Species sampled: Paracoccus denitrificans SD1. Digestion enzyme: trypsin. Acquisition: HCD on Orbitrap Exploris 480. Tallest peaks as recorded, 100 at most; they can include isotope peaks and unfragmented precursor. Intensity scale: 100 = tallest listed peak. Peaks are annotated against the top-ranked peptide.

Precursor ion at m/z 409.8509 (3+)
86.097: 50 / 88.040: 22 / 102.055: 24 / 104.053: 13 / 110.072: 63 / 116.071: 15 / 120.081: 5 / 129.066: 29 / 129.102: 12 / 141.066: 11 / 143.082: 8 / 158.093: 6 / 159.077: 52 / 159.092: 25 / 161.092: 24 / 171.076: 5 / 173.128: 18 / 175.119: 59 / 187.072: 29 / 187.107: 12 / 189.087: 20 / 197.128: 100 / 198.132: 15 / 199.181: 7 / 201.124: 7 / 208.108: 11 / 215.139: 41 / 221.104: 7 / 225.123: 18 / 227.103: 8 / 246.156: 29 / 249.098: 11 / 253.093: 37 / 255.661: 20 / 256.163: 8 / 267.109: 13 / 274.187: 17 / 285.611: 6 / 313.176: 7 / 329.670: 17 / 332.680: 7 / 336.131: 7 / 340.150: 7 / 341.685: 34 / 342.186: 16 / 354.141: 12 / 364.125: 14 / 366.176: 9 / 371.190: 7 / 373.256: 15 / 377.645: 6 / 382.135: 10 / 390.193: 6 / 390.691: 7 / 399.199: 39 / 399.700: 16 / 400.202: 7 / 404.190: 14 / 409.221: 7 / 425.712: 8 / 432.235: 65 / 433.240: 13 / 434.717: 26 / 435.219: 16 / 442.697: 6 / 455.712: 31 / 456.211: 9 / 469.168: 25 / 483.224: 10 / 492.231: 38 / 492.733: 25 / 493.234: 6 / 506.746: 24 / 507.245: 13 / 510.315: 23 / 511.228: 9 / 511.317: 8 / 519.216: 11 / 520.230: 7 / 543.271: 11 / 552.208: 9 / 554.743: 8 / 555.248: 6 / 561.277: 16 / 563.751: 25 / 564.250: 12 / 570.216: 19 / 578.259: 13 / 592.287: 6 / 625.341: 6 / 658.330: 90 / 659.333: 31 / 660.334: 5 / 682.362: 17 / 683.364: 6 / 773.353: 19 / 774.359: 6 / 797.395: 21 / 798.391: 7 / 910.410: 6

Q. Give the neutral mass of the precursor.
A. 1226.531 Da. Working: subtract the proton mass 1.00728 from the m/z, then multiply by 3.

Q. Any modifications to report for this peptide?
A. Modifications to report: none.

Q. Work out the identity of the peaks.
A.
mz,ion
175.12,y1
246.16,y2
432.24,y3
561.28,y4
658.33,y5
329.67,y5^2
773.35,y6
910.41,y7
455.71,y7^2
520.23,y8^2
563.75,y9^2
189.09,b2
570.22,b5
285.61,b5^2
158.09,y1-NH3
208.11,y3-NH3^2
543.27,y4-H2O
511.23,y8-H2O^2
554.74,y9-H2O^2
171.08,b2-H2O
552.21,b5-H2O
161.09,a2
336.13,internal-SEH-H2O
354.14,internal-SEH
364.13,internal-EHD-H2O
382.14,internal-EHD
469.17,internal-SEHD
88.04,Imm-D
102.06,Imm-E
110.07,Imm-H
159.09,Imm-W
433.24,y3 iso1
456.21,y7^2 iso1
555.25,y9-H2O^2 iso1
564.25,y9^2 iso1
659.33,y5 iso1
660.33,y5 iso2
774.36,y6 iso1

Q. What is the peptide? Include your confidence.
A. TSEHDPEWAR [0.99]
Probable second peptide in the scan: EIDADGDHVVR (3+, m/z 409.20): y2 274.19, y3 373.26, y4 510.32, y5 625.34, y6 682.36, y7 797.40